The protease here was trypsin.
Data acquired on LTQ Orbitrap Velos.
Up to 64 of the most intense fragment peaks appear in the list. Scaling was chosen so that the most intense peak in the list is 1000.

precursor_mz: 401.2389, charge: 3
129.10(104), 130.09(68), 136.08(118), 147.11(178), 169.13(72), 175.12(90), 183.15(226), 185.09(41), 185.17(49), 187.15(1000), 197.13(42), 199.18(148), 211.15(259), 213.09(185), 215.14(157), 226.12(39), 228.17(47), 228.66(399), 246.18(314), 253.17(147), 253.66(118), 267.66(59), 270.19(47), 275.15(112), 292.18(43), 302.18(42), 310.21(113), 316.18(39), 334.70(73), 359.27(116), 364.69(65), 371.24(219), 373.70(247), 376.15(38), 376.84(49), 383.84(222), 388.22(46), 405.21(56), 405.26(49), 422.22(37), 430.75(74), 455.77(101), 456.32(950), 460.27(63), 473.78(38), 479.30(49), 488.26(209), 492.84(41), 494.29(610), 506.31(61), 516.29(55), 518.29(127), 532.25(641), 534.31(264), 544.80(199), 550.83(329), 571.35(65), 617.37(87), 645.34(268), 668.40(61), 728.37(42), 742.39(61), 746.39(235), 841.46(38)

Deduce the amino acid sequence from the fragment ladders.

Neutral precursor mass: 1200.695 Da, from m/z 401.2389 at charge 3+.

For the y series, read from the C-terminus and start from water plus a proton (19.018):
y1 147.11: +128.09 = K
y2 246.18: +99.07 = V
y3 359.27: +113.09 = L/I
y4 456.32: +97.05 = P
y5 571.35: +115.03 = D
y6 668.40: +97.05 = P
MH+ - last y ion: 533.30 = residues left unassigned

The b ions, taken from the N-terminus, build up from a proton (1.007):
b2 215.14: +214.13 = possibly L/I + T
b3 371.24: +156.10 = R
b4 534.31: +163.07 = Y
b6 746.39: +212.08 = possibly D + P

The steps fix (214.13 Da)RYPDPLVK, where a mass stands for residues that they leave open. Mass does not tell L from I, so L stands for either.

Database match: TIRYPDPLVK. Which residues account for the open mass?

214.13 Da is TI, whose residues add up to 214.132.
Its calculated mass is 1200.687 Da, and the precursor gives 1200.695.

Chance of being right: 99%
Labelled peaks: 129.10 y1-H2O, 130.09 y1-NH3, 136.08 immonium Y, 147.11 y1, 183.15 int(PL-CO), 185.09 int(PD-CO), 187.15 a2, 197.13 b2-H2O, 211.15 int(PL), 213.09 int(PD), 215.14 b2, 228.17 y2-H2O, 228.66 y4++, 246.18 y2, 267.66 b4++, 270.19 int(IR), 310.21 int(PLV), 316.18 b5++, 334.70 y6++, 359.27 y3, 364.69 b6-H2O++, 371.24 b3, 373.70 b6++, 376.15 int(YPD), 422.22 b7++, 456.32 y4, 494.29 y8++, 506.31 a4, 516.29 b4-H2O, 532.25 int(RYPD), 534.31 b4, 550.83 y9++, 571.35 y5, 668.40 y6, 728.37 b6-H2O, 746.39 b6